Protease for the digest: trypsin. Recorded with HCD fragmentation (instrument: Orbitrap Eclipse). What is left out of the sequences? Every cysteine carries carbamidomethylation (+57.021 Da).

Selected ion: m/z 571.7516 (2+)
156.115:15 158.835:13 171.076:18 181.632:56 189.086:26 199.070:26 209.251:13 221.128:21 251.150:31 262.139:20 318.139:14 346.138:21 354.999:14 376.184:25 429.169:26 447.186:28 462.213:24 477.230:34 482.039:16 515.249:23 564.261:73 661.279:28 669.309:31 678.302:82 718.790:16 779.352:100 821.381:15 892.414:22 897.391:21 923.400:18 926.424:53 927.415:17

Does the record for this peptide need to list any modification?
The answer is no.

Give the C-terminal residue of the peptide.
K = lysine.

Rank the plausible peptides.
#1 ESFTNSTNDK (confidence 0.99)

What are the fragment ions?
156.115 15 none
158.835 13 none
171.076 18 none
181.632 56 none
189.086 26 a2+
199.070 26 b2-H2O+
209.251 13 none
221.128 21 none
251.150 31 none
262.139 20 y2+
318.139 14 none
346.138 21 b3-H2O+
354.999 14 none
376.184 25 y3+
429.169 26 none
447.186 28 b4-H2O+
462.213 24 none
477.230 34 y4+
482.039 16 none
515.249 23 none
564.261 73 y5+
661.279 28 y6-NH3+
669.309 31 none
678.302 82 y6+
718.790 16 none
779.352 100 y7+
821.381 15 none
892.414 22 none
897.391 21 none
923.400 18 none
926.424 53 y8+
927.415 17 none

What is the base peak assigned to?
Assignment for m/z 779.352: y7+, i.e. the last 7 residues (TNSTNDK), charge 1+.

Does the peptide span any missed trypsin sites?
None were missed.

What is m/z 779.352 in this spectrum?
m/z 779.352 represents y7+, namely the last 7 residues (TNSTNDK), charge 1+.

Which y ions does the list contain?
y2, y3, y4, y5, y6, y7 and y8.